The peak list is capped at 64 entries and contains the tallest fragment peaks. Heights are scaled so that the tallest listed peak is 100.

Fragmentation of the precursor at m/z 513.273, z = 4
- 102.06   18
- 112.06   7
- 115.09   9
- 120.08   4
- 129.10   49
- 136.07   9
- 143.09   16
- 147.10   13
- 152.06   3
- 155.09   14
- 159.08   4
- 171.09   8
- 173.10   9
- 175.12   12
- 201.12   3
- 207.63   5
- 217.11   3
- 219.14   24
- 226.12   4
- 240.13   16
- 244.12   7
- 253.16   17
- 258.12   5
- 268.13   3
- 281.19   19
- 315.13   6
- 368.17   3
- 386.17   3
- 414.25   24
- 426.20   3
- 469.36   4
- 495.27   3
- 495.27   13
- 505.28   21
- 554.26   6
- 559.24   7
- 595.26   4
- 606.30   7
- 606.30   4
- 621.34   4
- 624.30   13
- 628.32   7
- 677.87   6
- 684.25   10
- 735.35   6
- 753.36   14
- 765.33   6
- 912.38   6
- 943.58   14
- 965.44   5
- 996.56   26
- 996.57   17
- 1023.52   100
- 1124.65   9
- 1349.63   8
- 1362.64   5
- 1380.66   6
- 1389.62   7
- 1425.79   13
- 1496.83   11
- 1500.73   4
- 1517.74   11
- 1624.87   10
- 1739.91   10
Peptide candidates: {"PAAADGAAATEKPAAGASKPAAR": "90%"}
Molecular formula: C86H144N28O30
Theoretical neutral mass: 2049.0603 Da
Share of listed intensity explained: 24%
Bonds covered: 10 of 22
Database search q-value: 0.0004
Precursor neutral mass: 2049.063 Da
Residues whose order the peaks leave open: P1-A3, G6-A7, T10-E11, P13-K19, P20-A22
Interpreted peaks:
- 102.06: immonium E
- 175.12: y1
- 207.63: y4++
- 240.13: b3
- 315.13: internal AADG
- 414.25: y4
- 426.20: b5
- 554.26: b7
- 677.87: y14++
- 996.56: y11
- 1124.65: y12
- 1425.79: y15
- 1496.83: y16
- 1624.87: y18
- 1739.91: y19

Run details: Enzymatic digestion was performed using trypsin.